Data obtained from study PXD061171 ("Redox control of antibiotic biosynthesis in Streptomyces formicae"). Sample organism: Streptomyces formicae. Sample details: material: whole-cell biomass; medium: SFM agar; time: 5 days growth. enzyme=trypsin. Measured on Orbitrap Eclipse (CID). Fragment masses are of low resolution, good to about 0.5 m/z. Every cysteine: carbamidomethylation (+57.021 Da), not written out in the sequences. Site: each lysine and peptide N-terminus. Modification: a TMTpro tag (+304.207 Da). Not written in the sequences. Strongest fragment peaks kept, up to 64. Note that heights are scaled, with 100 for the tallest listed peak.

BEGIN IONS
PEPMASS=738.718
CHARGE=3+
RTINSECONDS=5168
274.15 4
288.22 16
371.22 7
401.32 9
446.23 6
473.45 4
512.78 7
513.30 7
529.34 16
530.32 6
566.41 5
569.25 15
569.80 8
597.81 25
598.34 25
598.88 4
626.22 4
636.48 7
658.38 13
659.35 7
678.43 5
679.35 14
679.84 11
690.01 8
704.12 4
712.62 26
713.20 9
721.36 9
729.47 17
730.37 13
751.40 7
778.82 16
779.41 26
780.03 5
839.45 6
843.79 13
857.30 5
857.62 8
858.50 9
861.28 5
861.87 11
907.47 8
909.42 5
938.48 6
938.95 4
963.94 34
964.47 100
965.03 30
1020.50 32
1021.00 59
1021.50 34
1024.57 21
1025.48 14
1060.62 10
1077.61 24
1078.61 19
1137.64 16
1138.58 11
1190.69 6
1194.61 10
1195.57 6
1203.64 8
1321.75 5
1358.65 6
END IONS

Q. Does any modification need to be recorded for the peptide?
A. No, none.

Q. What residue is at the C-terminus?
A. Arginine, symbol R.

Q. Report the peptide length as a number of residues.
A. 17 residues in total.

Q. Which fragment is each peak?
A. 288.22 (y(2)); 401.32 (y(3)); 529.34 (y(4)); 658.38 (y(5)); 729.47 (y(6)); 857.62 (y(7)); 1077.61 (y(9)); 1190.69 (y(10)); 473.45 (b(2)); 636.48 (b(3)); 751.40 (b(4)); 909.42 (b(6)); 1024.57 (b(7)); 1137.64 (b(8)); 569.25 (b(8)^2); 1194.61 (b(9)); 597.81 (b(9)^2); 679.35 (b(10)^2); 778.82 (b(12)^2); 843.79 (b(13)^2); 964.47 (b(15)^2); 1021.00 (b(16)^2); 839.45 (y(7)-H2O); 1060.62 (y(9)-NH3); 659.35 (y(5) M+1); 1025.48 (b(7) M+1); 1078.61 (y(9) M+1); 1138.58 (b(8) M+1); 1195.57 (b(9) M+1)

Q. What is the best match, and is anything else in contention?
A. PAYDSADIGYQAEQLLR
Reliability: 0.99
Close rivals: none found

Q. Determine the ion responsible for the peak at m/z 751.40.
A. At m/z 751.40 the ion is b(4), which denotes the first 4 residues (PAYD), charge 1+.